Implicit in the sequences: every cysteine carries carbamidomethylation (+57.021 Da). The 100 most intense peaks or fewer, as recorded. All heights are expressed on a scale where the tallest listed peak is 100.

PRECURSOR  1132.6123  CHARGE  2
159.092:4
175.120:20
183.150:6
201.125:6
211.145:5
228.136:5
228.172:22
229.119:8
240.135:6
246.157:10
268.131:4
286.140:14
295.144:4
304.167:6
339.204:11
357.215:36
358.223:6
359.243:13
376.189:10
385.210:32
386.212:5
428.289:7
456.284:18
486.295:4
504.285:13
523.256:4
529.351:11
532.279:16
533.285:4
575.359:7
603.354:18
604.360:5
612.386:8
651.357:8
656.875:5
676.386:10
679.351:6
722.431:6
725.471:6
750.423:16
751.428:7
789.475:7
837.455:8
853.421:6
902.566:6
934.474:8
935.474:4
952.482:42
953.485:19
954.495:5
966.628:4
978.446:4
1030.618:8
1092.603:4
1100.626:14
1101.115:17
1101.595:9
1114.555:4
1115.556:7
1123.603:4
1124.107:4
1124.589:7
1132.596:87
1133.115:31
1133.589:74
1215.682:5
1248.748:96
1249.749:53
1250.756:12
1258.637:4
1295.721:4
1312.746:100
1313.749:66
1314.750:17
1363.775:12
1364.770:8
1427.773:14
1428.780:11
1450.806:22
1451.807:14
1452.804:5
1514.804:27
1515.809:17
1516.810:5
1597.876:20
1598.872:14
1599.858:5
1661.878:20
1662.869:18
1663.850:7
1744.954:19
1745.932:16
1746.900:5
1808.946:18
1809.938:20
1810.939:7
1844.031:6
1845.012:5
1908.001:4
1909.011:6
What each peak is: y1 at 175.120; internal-EV-CO at 201.125; b2-NH3 at 211.145; b2 at 228.172; internal-EV at 229.119; y2 at 246.157; internal-FF at 295.144; b3-H2O at 339.204; b3 at 357.215; y3 at 359.243; internal-EVF at 376.189; a4 at 428.289; b4 at 456.284; internal-KEVF at 504.285; internal-EVFF at 523.256; y5 at 529.351; a5 at 575.359; b5 at 603.354; b5+i at 604.360; y6-CH4SO at 612.386; y12^2 at 656.875; y6 at 676.386; a6 at 722.431; y7-CH4SO at 725.471; b6 at 750.423; b6+i at 751.428; y7 at 789.475; b7 at 837.455; y8 at 902.566; b8-H2O at 934.474; b8-H2O+i at 935.474; b8 at 952.482; b8+i at 953.485; b8+2i at 954.495; y9 at 1030.618; parent-H2O^2 at 1123.603; parent-H2O^2+i at 1124.107; y11 at 1215.682; y12-CH4SO at 1248.748; y12-CH4SO+i at 1249.749; y12-CH4SO+2i at 1250.756; y12-NH3 at 1295.721; y12 at 1312.746; y12+i at 1313.749; y12+2i at 1314.750; y13-CH4SO at 1363.775; y13-CH4SO+i at 1364.770; y13 at 1427.773; y13+i at 1428.780; y14-CH4SO at 1450.806; y14-CH4SO+i at 1451.807; y14-CH4SO+2i at 1452.804; y14 at 1514.804; y14+i at 1515.809; y14+2i at 1516.810; y15-CH4SO at 1597.876; y15-CH4SO+i at 1598.872; y15 at 1661.878; y15+i at 1662.869; y16-CH4SO at 1744.954; y16 at 1808.946; y16+i at 1809.938; y16+2i at 1810.939; y17 at 1908.001; y17+i at 1909.011
Ranking:
#1 VKEVFFSDPGQQLIM[Oxidation]GIIAR (prob. 0.99)
Mods: oxidation on M15
Calculated monoisotopic mass: 2263.2035 Da
Intensity explained: 70%
Bond coverage: 16 of 19
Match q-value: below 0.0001
Taxon: Bombyx mori
Precursor neutral mass: 2263.210 Da
Residues whose order the peaks leave open: V1-K2, G10-Q11, G16-I17

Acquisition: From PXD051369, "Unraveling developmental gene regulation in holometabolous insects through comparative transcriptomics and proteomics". Species sampled: Bombyx mori. Cleaved with trypsin. Instrument used: Orbitrap Exploris 480. Fragmentation used: HCD.